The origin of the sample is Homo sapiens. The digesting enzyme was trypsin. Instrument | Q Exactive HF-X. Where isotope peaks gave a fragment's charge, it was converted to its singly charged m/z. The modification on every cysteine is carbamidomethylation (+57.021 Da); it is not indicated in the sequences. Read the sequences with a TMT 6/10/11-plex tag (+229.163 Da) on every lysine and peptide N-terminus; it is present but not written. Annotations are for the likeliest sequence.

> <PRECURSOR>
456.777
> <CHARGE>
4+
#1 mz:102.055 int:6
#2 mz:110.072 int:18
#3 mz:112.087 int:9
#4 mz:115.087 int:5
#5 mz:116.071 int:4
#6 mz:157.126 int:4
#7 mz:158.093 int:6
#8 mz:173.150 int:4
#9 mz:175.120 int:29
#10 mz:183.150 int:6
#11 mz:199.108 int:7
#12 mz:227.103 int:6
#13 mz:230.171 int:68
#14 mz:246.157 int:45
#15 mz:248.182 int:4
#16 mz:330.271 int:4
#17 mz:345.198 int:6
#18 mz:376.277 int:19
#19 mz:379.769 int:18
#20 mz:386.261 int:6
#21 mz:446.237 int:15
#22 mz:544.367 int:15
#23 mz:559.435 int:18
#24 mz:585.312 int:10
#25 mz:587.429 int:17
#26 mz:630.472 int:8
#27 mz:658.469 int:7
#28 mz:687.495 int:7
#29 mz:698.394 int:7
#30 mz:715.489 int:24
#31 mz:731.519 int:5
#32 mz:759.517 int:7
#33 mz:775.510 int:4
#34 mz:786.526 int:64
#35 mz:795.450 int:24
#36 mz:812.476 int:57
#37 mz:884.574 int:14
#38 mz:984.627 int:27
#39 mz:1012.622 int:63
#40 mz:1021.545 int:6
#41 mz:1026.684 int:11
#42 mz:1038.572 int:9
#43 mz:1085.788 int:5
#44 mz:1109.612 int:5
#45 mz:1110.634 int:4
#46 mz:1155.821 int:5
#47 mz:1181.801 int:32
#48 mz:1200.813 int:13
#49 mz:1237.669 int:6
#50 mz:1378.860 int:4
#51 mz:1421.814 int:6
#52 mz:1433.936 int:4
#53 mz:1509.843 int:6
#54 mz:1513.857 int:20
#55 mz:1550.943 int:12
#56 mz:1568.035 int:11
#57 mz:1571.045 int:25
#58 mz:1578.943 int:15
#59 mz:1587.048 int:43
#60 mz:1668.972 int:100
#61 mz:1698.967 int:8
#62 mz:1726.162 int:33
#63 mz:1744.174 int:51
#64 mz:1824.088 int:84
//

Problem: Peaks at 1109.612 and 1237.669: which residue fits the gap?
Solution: Peak-to-peak difference 128.057; matches glutamine (Q), residue mass 128.059.

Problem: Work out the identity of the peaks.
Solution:
175.120 y1
246.157 y2
446.237 y4
812.476 y7
1038.572 y9
1109.612 y10
1237.669 y11
587.429 b1
715.489 b2
786.526 b3
1012.622 b5
1378.860 b8
1578.943 b10
158.093 y1-17
585.312 y5-17
698.394 y6-17
795.450 y7-17
1021.545 y9-17
559.435 a1
687.495 a2
984.627 a5
1550.943 a10
1824.088 parent
102.055 imm E
112.087 imm R-17
230.171 intact tag

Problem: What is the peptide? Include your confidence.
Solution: KQAPEPLRAEAR
Estimated probability: 99%